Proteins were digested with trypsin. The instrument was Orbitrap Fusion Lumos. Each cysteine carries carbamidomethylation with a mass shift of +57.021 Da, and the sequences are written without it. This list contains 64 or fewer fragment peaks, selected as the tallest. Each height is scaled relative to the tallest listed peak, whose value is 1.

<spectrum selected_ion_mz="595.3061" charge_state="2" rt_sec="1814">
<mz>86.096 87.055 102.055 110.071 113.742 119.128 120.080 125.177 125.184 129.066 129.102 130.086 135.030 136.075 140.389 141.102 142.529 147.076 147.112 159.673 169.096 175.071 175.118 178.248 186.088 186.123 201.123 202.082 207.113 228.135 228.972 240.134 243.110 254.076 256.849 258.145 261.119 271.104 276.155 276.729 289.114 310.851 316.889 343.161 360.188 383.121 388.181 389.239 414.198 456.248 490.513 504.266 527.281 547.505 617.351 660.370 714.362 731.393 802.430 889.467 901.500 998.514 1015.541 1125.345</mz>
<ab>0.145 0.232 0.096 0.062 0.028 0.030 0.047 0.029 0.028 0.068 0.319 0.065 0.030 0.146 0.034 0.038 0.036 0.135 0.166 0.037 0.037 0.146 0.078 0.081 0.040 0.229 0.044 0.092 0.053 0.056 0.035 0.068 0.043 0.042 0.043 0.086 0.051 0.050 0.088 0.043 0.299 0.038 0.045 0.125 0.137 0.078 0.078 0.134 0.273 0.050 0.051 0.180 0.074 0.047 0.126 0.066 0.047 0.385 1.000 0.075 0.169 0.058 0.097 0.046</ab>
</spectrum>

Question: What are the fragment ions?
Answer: y1 +K = 147.112 | y2 +E = 276.155 | y3 +I = 389.239 | y4 +D = 504.266 | y5 +I = 617.351 | y6 +N = 731.393 | y7 +A = 802.430 | y8 +V = 901.500 | y9 +N = 1015.541 | b2 +SS = 175.071 | b3 +N = 289.114 | b4 +V = 388.181 | y1-H2O = 129.102 | y1-NH3 = 130.086 | y2-H2O = 258.145 | y6-NH3 = 714.362 | y9-NH3 = 998.514 | b3-H2O = 271.104 | a2 = 147.076 | a3 = 261.119 | a4 = 360.188 | AN internal = 186.088 | SN internal = 202.082 | NI internal = 228.135 | NID internal = 343.161 | ANID internal = 414.198 | NIDI internal = 456.248 | immonium L/I = 86.096 | immonium N = 87.055 | immonium E = 102.055

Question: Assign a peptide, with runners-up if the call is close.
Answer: SSNVANIDIEK (99%)

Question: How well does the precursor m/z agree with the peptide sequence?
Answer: Theoretical m/z 595.3066; mass error -0.8 ppm.

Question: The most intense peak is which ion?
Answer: m/z 802.430 is y7: the last 7 residues (ANIDIEK), charge 1+.

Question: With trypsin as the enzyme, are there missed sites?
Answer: None.